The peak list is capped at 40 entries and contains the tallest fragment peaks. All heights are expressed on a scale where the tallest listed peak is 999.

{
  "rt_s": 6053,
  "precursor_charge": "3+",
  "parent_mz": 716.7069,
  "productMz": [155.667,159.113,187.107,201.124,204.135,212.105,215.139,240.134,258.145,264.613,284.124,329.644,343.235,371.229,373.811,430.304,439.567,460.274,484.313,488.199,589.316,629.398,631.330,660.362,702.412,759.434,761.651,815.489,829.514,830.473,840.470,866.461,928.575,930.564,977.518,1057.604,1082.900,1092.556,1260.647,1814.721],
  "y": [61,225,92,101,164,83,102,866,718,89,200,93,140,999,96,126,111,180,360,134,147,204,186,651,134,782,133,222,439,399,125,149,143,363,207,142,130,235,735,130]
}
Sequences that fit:
* (carb)-TILLSTTDPADFAVAEALEK	99%
Molecular formula: C95H154N22O34 | Theoretical neutral mass: 2147.0998 Da | Matched intensity: 63% | Measured neutral mass: 2147.099 Da | Order not shown by the fragments: T1-I2, S5-D8, P9-A10, A17-K20
Identified fragments: 201.124: int LS | 240.134: b(2)-18 | 258.145: b(2) | 284.124: int DPA | 343.235: a(3) | 371.229: b(3) | 460.274: y(4) | 484.313: b(4) | 589.316: y(5) | 660.362: y(6) | 759.434: y(7) | 830.473: y(8) | 977.518: y(9) | 1092.556: y(10) | 1260.647: y(12)

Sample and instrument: organism=Homo sapiens. Sample details: strain: U2OS; treatment: untreated; time: 0 h; extract: His10-SUMO-2 conjugate purification (denaturing). Digestion protease: trypsin. These are HCD spectra.